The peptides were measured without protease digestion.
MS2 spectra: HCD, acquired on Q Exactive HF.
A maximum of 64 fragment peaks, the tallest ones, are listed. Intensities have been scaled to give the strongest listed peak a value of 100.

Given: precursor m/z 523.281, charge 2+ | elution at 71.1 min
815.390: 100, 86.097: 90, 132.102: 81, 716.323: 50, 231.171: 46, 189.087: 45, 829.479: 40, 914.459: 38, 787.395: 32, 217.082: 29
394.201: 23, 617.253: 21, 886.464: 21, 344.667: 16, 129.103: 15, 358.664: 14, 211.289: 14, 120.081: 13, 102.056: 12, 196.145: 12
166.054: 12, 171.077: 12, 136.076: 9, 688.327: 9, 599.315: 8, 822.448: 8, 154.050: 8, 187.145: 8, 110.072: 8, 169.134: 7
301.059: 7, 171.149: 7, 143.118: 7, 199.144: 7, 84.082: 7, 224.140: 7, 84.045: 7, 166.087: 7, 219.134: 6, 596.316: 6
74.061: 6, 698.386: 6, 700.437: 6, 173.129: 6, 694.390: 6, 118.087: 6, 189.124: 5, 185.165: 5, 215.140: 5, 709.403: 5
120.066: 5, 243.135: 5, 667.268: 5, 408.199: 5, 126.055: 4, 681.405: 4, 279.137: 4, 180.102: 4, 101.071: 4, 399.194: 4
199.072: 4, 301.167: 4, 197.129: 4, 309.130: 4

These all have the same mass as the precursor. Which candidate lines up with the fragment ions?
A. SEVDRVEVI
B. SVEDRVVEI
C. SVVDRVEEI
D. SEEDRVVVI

D
The b and y ion matches total 7 for A, 2 for B, 2 for C and 12 for D.

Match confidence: high, 99%
Peak annotations: 84.045 -> immonium E-H2O | 86.097 -> immonium L/I | 102.056 -> immonium E | 132.102 -> y1 | 171.149 -> internal VV-CO | 189.087 -> a2 | 199.072 -> b2-H2O | 199.144 -> internal VV | 217.082 -> b2 | 231.171 -> y2 | 309.130 -> b5^2 | 358.664 -> b6^2 | 399.194 -> b7-H2O^2 | 408.199 -> b7^2 | 617.253 -> b5 | 688.327 -> a6 | 700.437 -> y6 | 716.323 -> b6 | 787.395 -> a7 | 815.390 -> b7 | 829.479 -> y7 | 886.464 -> a8 | 914.459 -> b8